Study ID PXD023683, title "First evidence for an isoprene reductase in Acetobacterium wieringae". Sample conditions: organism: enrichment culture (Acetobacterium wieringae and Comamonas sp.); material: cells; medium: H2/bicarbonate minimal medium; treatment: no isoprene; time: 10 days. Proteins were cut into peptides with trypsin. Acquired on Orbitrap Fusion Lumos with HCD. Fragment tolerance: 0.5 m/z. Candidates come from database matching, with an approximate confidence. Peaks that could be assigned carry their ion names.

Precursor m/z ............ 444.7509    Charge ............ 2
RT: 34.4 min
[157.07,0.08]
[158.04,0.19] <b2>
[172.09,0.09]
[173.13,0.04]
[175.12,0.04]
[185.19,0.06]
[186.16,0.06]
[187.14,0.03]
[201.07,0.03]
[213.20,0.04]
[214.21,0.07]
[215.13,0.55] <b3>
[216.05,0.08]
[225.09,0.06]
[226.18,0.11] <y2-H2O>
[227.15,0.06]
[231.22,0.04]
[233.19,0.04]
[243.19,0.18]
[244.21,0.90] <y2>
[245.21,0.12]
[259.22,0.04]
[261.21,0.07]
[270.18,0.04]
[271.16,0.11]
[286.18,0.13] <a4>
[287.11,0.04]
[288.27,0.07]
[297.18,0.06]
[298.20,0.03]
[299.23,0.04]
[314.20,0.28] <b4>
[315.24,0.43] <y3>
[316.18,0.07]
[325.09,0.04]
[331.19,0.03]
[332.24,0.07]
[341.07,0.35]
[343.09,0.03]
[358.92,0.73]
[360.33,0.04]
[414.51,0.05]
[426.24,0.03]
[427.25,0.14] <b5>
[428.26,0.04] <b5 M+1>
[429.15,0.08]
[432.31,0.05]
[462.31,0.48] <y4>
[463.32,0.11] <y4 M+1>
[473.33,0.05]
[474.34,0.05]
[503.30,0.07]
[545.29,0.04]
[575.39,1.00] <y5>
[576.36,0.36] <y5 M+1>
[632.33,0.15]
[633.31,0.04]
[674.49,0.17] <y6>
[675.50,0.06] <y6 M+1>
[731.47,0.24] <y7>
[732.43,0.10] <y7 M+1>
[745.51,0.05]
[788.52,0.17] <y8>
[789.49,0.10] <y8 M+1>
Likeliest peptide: [Carbamyl]-GGGVIFAPK
Reliability: 90%
Mods: carbamylation on the N-terminus | Molecular formula: C41H65N11O11 | Calculated monoisotopic mass: 887.4865 Da | Mass error: +0.8 ppm | Bonds covered: 7 of 8 | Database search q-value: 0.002 | Precursor neutral mass: 887.487 Da